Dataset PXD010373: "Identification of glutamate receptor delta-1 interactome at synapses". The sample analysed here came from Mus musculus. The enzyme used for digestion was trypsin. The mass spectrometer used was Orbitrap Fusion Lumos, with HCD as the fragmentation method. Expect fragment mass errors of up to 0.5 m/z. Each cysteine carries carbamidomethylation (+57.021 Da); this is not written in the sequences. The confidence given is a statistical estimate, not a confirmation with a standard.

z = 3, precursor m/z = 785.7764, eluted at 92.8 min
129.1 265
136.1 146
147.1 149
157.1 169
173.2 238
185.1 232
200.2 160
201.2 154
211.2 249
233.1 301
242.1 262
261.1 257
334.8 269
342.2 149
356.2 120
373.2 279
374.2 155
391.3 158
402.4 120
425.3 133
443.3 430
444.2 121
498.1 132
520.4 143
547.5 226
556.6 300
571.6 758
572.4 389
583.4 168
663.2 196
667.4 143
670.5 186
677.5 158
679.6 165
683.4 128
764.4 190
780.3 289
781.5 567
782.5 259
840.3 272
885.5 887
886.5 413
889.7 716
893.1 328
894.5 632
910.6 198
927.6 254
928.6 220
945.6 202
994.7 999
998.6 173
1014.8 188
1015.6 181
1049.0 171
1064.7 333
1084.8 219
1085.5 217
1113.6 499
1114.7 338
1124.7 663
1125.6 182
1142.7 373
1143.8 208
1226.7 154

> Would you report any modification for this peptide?
Modifications to report: none.

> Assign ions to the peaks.
147.1 = y1, 402.4 = y4, 885.5 = y9, 443.3 = y9++, 998.6 = y10, 1113.6 = y11, 1226.7 = y12, 894.5 = y17++, 356.2 = b3, 667.4 = b6, 780.3 = b7, 927.6 = b8, 679.6 = b12++, 129.1 = y1-H2O or b2++, 670.5 = b12-H2O++ or y7-NH3, 886.5 = y9 M+1, 1114.7 = y11 M+1

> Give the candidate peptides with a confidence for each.
  QKVPDVLFTTIDLPTDAVVVGK, very strong

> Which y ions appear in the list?
y1, y4, y9, y10, y11, y12 and y17.

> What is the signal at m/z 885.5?
m/z 885.5: y9, the last 9 residues (PTDAVVVGK), charge 1+.